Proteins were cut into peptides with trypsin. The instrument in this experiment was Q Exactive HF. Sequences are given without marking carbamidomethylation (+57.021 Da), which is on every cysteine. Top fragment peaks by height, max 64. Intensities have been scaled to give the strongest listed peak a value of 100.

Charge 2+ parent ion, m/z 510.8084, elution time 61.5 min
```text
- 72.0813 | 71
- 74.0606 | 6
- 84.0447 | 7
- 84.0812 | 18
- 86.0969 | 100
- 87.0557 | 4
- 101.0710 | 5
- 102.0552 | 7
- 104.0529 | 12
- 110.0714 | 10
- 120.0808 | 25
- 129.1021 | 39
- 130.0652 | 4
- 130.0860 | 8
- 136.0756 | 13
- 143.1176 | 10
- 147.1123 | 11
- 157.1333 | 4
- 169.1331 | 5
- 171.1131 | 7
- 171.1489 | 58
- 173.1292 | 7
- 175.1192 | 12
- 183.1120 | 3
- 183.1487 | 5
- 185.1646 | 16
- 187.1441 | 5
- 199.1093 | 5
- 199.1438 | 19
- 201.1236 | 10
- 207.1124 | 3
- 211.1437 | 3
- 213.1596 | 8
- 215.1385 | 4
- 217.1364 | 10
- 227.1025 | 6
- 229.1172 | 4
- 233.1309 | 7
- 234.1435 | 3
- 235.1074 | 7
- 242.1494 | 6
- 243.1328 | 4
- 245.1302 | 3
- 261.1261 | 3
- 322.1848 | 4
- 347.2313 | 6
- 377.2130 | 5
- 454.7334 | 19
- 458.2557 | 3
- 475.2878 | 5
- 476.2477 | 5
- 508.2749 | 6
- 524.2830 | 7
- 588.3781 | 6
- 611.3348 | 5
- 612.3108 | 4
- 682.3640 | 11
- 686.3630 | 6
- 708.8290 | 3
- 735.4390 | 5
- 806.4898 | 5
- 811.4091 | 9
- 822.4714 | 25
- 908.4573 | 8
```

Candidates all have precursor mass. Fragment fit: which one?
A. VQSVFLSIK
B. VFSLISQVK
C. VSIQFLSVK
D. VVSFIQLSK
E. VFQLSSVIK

D fits best. Looking at matched b and y ions, we get 2 for A, 1 for B, 1 for C, 8 for D and 1 for E.

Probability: 99%
Ions assigned: Imm-V at 72.0813, Imm-Q-17 at 84.0447, Imm-K-17 at 84.0812, Imm-L/I at 86.0969, Imm-Q at 101.0710, Imm-F at 120.0808, y1-18 at 129.1021, y1-17 at 130.0860, y1 at 147.1123, a2 at 171.1489, int(LS-28) at 173.1292, int(LS-18) at 183.1120, b2 at 199.1438, int(LS) at 201.1236, int(SF-28) at 207.1124, y2 at 234.1435, int(SF) at 235.1074, int(IQ) at 242.1494, y3 at 347.2313, y4-17 at 458.2557, y4 at 475.2878, int(SFIQ) at 476.2477, y5 at 588.3781, y6 at 735.4390, y7 at 822.4714